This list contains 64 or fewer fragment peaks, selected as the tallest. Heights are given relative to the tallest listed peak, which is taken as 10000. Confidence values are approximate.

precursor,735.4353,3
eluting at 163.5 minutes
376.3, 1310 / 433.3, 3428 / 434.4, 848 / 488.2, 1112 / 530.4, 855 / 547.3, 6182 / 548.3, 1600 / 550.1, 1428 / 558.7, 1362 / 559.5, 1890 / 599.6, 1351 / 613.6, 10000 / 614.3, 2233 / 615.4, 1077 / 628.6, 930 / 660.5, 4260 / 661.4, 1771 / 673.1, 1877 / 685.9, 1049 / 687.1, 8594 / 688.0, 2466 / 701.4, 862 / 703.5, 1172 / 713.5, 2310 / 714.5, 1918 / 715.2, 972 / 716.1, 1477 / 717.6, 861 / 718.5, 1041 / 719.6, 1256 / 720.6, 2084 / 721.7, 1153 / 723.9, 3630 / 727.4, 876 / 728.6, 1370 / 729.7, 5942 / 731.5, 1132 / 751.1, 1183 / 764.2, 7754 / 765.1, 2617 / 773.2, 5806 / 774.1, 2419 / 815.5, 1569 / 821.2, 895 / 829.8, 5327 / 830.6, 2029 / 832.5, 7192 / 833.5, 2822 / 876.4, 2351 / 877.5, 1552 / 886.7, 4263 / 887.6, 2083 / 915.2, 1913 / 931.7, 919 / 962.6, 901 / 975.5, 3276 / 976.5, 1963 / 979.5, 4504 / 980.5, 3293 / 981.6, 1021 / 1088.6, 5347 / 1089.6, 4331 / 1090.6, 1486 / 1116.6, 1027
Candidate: [TMT6plex]-LAGLEYVLHFTALNGK[TMT6plex]
Confidence: 99%
Calculated monoisotopic mass: 2203.2771 Da | Error: +3.2 ppm | Share of listed intensity explained: 69% | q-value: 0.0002 | From protein: Ribosome production factor 2 homolog (RPF2, Q9H7B2) | Protein positions: 177-192 | Order not fixed by the main ion series: A2-E5
Fragment assignments: y1 at 376.3; y2 at 433.3; y2 M+1 at 434.4; y3 at 547.3; y3 M+1 at 548.3; y8++ at 558.7; b9++ at 613.6; y4 at 660.5; y4 M+1 at 661.4; b10++ at 687.1; b5 at 713.5; p-H2O+++ at 729.7; y5 at 731.5; b12-H2O++ at 764.2; b12++ at 773.2; b13++ at 829.8; y6 at 832.5; y6 M+1 at 833.5; b6 at 876.4; b6 M+1 at 877.5; b14++ at 886.7; b15++ at 915.2; y15++ at 931.7; b7 at 975.5; b7 M+1 at 976.5; y7 at 979.5; y7 M+1 at 980.5; b8 at 1088.6; b8 M+1 at 1089.6; y8 at 1116.6

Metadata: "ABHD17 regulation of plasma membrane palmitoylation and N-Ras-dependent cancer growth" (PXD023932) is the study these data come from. organism=Homo sapiens. The sample: strain: OCI-AML3; material: cells. For digestion, trypsin was used. The technique used to fragment the peptides was CID. Fragment tolerance: 0.5 m/z.